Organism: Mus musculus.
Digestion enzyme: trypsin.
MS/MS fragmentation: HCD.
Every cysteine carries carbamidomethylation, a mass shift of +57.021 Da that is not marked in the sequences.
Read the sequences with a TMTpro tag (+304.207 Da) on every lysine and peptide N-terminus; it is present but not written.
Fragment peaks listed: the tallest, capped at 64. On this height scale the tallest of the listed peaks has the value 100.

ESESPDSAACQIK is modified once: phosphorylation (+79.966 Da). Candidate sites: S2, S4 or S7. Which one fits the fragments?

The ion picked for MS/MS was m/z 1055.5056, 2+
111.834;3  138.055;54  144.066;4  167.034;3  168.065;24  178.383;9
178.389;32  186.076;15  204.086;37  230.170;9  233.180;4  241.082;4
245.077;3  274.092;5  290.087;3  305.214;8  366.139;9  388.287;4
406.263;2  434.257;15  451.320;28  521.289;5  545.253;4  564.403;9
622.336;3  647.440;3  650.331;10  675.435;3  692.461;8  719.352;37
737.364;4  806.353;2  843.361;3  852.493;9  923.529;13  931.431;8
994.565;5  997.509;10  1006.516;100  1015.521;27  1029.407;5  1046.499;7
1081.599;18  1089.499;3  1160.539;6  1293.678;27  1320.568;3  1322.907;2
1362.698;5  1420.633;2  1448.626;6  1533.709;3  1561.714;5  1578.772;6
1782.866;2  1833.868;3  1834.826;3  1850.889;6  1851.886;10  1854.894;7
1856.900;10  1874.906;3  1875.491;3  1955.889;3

When tested against b2 at 521.289 and b3 at 650.331, the placement at S4 holds and the placement at S2 does not. b6 at 1029.407, y7 at 1081.599 and y9 at 1293.678 can be matched with the modification on S4, but not with it on S7. Result: site S4, ESES[+79.9663]PDSAACQIK.

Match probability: 99%
Marked peaks:
* 305.214 = tag ion
* 406.263 = a1
* 434.257 = b1
* 451.320 = y1
* 521.289 = b2
* 564.403 = y2
* 622.336 = a3
* 650.331 = b3
* 675.435 = y3-NH3
* 692.461 = y3
* 719.352 = b4-H3PO4
* 852.493 = y4
* 923.529 = y5
* 931.431 = b6-H3PO4
* 994.565 = y6
* 1006.516 = precursor-H3PO4++
* 1029.407 = b6
* 1046.499 = precursor-H2O++
* 1081.599 = y7
* 1089.499 = b8-H3PO4
* 1160.539 = b9-H3PO4
* 1293.678 = y9
* 1320.568 = b10-H3PO4
* 1362.698 = y10-H3PO4
* 1448.626 = b11-H3PO4
* 1561.714 = b12-H3PO4
* 1578.772 = y12-H3PO4